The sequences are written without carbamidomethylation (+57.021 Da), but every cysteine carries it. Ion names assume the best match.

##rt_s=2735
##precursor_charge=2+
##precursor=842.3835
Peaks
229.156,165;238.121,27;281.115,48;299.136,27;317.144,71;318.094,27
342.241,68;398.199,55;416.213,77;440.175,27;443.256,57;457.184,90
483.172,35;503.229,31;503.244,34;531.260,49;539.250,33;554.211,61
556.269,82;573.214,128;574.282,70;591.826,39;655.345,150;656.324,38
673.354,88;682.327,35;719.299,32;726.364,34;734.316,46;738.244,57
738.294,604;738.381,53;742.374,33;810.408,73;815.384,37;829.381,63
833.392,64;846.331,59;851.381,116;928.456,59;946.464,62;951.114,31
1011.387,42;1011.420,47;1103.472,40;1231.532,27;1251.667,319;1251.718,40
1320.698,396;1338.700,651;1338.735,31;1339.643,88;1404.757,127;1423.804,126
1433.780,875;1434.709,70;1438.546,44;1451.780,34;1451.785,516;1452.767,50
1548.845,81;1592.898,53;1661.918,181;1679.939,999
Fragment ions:
* 281.115 = y2
* 483.172 = y4
* 554.211 = y5
* 738.294 = y7
* 851.381 = y8
* 1011.420 = y9
* 317.144 = b3
* 416.213 = b4
* 503.244 = b5
* 574.282 = b6
* 673.354 = b7
* 833.392 = b8
* 946.464 = b9
* 299.136 = b3-H2O
* 398.199 = b4-H2O
* 556.269 = b6-H2O
* 655.345 = b7-H2O
* 656.324 = b7-NH3
* 815.384 = b8-H2O
* 928.456 = b9-H2O
* 318.094 = internal-SDD
* 573.214 = internal-PSASDD
Proposed peptides:
1. SQTVSAVCLPSASDDF: 0.99
Mods: only the fixed ones
Chemical formula: C70H110N18O28S
Calculated mass: 1682.7458 Da
Intensity explained: 25%
Cleavages seen: 10 of 15
Protein: Chymotrypsinogen A (P00766)
Residues: 115-130
Protein's organism: Bos taurus
Precursor neutral mass: 1682.752 Da
Residues the ladder does not order: S1-T3, P10-S11, S13-D14, D15-F16

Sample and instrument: Species sampled: Arabidopsis thaliana. Cleavage enzyme: chymotrypsin.